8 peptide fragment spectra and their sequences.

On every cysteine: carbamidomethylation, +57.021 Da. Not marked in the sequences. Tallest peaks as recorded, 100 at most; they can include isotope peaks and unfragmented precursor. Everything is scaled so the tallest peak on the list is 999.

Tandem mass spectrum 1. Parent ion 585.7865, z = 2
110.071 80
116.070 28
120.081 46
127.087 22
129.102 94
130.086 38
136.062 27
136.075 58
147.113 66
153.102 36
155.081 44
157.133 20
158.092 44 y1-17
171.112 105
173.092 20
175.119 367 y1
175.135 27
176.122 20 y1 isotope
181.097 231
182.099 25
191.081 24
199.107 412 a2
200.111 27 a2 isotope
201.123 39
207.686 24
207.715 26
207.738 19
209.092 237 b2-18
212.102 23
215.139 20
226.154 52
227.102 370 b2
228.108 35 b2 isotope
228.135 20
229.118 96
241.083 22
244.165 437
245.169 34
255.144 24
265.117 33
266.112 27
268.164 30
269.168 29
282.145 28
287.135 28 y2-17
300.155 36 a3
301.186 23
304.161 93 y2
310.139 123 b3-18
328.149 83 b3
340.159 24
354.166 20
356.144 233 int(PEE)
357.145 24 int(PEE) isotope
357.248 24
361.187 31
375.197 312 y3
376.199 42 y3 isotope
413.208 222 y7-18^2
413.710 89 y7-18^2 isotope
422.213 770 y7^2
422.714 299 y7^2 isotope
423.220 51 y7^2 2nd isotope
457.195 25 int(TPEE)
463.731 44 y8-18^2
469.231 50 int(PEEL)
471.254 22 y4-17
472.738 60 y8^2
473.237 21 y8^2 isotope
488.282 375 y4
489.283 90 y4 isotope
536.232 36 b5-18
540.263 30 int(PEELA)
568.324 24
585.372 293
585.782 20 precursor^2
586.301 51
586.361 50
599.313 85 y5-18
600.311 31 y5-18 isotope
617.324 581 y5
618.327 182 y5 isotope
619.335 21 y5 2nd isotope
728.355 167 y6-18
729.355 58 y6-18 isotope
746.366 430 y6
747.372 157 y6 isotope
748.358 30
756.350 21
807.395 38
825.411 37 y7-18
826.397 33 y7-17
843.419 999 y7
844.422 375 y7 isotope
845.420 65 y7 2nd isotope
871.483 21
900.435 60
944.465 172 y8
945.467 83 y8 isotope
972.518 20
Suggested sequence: EPTPEELAER [99%]
Formula: C49H79N13O20
Theoretical neutral mass: 1169.5564 Da
Precursor mass error: +1.7 ppm
Order not shown by the fragments: E1-P2

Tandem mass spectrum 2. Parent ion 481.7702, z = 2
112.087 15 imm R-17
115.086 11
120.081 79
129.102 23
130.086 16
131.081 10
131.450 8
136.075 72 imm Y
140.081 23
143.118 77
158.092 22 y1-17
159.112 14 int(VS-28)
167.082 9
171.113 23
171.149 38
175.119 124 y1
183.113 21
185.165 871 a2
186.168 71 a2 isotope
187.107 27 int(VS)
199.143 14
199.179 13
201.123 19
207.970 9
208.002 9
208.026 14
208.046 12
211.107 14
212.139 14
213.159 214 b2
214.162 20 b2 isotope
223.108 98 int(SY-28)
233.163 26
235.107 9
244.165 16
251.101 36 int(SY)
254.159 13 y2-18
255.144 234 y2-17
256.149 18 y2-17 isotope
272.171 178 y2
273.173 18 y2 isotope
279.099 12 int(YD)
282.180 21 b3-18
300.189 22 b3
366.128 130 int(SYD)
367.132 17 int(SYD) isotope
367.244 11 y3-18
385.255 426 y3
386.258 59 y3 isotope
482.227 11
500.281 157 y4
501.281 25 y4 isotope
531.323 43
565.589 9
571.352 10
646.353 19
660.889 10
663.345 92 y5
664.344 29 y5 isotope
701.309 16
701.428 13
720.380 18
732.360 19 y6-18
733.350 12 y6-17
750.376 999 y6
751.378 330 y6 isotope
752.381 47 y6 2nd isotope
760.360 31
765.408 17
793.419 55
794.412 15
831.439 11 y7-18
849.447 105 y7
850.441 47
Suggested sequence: LVSYDIPR [99%]
Formula: C44H71N11O13
Theoretical neutral mass: 961.5233 Da
Precursor mass error: +2.7 ppm
Order not shown by the fragments: none

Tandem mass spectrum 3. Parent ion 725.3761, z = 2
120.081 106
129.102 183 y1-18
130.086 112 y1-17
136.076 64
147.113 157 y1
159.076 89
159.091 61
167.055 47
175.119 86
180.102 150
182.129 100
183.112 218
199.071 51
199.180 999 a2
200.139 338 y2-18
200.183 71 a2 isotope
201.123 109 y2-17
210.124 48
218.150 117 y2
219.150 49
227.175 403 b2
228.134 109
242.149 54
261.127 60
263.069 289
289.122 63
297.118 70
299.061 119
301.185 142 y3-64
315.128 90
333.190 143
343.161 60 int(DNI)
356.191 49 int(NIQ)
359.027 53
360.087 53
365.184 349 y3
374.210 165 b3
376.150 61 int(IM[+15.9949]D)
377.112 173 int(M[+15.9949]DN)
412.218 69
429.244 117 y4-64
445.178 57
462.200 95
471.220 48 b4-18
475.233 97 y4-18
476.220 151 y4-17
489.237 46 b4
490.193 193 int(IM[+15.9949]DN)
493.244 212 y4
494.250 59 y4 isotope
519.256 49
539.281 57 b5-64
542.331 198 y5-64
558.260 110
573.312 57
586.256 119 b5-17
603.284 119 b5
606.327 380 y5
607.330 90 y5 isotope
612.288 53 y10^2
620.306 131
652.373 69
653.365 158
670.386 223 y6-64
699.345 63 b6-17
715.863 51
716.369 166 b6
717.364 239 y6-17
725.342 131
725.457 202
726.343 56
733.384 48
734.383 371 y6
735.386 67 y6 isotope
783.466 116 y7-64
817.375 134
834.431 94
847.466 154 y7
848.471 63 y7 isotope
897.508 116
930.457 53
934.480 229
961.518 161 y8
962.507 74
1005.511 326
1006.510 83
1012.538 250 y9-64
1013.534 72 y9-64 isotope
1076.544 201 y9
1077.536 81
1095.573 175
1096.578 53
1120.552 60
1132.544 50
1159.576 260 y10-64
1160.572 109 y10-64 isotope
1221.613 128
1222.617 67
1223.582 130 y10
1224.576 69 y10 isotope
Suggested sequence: LIM[+15.9949]DNIQLQM[+15.9949]AK [99%]
Formula: C61H108N16O20S2
Theoretical neutral mass: 1448.7367 Da
Precursor mass error: +0.6 ppm
Order not shown by the fragments: none

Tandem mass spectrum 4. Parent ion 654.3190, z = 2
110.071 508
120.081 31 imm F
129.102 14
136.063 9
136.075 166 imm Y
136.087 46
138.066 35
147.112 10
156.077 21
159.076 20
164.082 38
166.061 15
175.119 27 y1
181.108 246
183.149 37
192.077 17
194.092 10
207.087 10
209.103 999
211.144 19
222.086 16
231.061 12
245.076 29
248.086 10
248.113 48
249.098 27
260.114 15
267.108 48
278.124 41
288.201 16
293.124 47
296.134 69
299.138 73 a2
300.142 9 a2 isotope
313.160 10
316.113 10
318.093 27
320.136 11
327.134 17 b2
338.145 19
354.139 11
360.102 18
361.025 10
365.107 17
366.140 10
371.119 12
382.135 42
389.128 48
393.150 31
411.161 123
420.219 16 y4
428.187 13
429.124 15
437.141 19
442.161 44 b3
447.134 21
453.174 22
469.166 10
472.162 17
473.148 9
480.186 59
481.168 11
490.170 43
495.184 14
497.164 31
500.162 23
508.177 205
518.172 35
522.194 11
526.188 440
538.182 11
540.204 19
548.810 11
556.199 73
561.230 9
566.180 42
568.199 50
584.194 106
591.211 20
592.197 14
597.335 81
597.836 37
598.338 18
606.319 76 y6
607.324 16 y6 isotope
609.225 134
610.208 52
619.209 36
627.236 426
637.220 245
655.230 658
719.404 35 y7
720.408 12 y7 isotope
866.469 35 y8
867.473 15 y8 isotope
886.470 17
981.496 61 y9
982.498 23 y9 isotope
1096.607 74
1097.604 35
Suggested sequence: YYDFISVGSTR [90%]
Formula: C60H86N14O19
Theoretical neutral mass: 1306.6194 Da
Precursor mass error: +3.1 ppm
Order not shown by the fragments: S6-V7, G8-T10

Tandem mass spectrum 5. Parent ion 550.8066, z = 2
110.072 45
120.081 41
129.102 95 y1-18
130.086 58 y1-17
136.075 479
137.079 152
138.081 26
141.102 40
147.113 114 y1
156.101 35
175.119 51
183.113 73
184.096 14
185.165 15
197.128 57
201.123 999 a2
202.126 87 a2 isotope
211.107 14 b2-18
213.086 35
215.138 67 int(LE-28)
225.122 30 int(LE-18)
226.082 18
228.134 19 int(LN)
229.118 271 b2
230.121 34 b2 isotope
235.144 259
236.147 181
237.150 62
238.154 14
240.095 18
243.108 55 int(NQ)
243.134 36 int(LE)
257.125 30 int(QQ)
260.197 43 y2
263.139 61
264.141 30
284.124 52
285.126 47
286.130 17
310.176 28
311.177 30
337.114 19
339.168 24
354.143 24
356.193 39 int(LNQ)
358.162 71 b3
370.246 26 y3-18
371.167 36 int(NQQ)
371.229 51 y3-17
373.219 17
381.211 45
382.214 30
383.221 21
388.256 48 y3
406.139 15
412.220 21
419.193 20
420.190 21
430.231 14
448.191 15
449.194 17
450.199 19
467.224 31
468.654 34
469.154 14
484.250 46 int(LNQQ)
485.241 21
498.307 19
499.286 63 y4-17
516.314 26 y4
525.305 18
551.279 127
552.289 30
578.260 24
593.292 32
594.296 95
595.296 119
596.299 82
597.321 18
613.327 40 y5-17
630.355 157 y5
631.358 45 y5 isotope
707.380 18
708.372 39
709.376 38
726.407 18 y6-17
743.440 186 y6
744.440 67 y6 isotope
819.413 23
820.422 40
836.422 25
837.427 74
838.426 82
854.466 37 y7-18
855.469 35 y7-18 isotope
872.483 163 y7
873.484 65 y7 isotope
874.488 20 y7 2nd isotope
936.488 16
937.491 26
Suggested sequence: DLELNQQLK [90%]
Formula: C47H81N13O17
Theoretical neutral mass: 1099.5873 Da
Precursor mass error: +10.3 ppm
Order not shown by the fragments: D1-L2

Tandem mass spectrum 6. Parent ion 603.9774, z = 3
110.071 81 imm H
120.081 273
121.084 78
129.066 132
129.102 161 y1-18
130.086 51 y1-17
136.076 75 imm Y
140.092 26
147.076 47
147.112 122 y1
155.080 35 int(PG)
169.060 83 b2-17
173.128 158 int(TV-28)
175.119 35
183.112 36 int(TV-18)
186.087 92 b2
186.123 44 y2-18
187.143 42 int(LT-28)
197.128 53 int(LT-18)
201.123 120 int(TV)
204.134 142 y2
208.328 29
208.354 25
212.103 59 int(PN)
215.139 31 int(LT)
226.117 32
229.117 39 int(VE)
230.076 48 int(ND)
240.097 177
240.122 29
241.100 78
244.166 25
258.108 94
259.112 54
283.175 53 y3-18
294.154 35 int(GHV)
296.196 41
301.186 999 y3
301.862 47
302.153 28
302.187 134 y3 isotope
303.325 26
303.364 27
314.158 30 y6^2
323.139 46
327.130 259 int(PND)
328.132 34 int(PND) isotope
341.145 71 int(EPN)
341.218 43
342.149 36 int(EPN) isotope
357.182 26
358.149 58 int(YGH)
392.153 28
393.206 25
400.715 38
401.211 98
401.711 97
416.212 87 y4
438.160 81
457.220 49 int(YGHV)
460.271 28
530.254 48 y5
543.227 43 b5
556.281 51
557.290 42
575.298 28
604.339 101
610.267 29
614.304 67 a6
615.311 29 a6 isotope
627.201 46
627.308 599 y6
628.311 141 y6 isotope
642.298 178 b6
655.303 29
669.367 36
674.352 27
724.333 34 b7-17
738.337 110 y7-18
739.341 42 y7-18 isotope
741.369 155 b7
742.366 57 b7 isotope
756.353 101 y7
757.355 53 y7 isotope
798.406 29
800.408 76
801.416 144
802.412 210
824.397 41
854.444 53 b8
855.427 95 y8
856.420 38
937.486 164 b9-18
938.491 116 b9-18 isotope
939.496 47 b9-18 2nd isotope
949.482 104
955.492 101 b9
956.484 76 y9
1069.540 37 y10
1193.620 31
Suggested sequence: GQYGHVVLTVEPNDPGK [99%]
Formula: C80H124N22O26
Theoretical neutral mass: 1808.9057 Da
Precursor mass error: +2.6 ppm
Order not shown by the fragments: G1-Q2, Y3-H5

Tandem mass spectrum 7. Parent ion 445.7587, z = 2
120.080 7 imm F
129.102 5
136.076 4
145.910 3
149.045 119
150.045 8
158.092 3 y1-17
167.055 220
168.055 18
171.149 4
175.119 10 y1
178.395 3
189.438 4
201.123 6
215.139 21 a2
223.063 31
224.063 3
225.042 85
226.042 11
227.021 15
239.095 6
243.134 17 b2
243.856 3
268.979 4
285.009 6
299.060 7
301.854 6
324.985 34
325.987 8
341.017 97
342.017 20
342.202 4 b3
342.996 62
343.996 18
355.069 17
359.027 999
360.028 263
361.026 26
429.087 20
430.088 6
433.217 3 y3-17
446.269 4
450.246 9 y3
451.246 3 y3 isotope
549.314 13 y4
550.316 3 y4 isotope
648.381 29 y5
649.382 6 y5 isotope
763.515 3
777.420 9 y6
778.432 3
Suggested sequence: LEVVFQR [90%]
Formula: C41H67N11O11
Theoretical neutral mass: 889.5022 Da
Precursor mass error: +0.8 ppm
Order not shown by the fragments: F5-Q6

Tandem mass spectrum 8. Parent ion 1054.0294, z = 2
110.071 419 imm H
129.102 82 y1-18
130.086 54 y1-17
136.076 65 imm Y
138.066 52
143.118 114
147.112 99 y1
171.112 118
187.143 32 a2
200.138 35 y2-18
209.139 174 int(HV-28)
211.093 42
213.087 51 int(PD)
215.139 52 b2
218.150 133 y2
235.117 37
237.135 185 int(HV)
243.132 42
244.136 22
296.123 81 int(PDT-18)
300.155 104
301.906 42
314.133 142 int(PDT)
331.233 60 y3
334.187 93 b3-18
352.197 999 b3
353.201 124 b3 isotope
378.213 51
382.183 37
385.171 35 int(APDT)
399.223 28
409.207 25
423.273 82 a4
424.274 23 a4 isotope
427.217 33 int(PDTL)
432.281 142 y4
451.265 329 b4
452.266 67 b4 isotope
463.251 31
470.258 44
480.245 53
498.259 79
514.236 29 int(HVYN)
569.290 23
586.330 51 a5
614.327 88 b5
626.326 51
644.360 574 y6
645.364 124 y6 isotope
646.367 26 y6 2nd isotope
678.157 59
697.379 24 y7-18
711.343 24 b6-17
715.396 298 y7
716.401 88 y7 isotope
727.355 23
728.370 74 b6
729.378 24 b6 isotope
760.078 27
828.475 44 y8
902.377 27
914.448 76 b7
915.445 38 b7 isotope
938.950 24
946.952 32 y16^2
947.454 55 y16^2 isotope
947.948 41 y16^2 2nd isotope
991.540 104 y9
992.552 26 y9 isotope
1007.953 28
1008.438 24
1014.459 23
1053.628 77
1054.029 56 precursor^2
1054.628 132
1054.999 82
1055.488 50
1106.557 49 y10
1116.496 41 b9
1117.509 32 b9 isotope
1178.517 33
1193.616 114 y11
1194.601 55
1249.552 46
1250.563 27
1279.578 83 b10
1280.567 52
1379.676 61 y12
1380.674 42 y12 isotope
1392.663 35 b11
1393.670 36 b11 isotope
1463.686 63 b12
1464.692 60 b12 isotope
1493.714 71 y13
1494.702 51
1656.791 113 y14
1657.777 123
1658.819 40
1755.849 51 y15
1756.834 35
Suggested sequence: TLHVYNWSDYIAPDTLAK [99%]
Formula: C98H143N23O29
Theoretical neutral mass: 2106.0422 Da
Precursor mass error: +1.0 ppm
Order not shown by the fragments: T1-L2, P13-D14

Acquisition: Digestion of the proteins employed trypsin. Setup: Q Exactive, HCD.